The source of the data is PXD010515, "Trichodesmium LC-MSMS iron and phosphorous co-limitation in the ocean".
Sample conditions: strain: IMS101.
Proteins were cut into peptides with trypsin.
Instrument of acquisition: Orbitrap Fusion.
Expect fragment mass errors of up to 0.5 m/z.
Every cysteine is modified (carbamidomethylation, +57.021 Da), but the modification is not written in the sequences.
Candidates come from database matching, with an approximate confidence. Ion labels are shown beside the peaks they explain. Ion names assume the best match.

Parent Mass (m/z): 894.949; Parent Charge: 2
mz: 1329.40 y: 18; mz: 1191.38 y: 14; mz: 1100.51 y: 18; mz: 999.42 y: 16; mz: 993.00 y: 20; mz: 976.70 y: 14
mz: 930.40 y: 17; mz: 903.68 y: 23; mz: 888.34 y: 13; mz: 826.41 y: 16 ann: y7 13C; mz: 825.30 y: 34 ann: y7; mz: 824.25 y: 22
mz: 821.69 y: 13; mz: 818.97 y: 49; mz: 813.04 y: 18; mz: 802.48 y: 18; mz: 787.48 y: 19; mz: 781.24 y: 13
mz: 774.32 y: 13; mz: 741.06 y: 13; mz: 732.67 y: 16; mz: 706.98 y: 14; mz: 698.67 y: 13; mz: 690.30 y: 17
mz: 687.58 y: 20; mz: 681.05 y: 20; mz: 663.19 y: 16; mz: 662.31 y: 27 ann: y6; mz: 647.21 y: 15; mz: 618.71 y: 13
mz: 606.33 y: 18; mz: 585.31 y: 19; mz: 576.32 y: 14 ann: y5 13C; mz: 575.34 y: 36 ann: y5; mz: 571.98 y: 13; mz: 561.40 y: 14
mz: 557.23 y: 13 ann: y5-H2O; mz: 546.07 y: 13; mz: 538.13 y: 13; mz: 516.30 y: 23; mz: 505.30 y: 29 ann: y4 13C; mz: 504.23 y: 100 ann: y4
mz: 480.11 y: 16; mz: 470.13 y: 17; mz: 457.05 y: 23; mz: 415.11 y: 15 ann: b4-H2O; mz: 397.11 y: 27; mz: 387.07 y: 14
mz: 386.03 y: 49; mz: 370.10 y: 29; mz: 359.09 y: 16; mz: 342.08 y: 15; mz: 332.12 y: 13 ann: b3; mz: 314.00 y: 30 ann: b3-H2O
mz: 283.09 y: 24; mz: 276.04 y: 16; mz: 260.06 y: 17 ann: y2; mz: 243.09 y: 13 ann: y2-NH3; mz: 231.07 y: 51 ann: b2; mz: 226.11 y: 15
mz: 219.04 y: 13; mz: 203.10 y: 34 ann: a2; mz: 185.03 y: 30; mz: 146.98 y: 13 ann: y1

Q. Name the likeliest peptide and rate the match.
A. TETTTTTDIYSAPFIK
Probability: 99%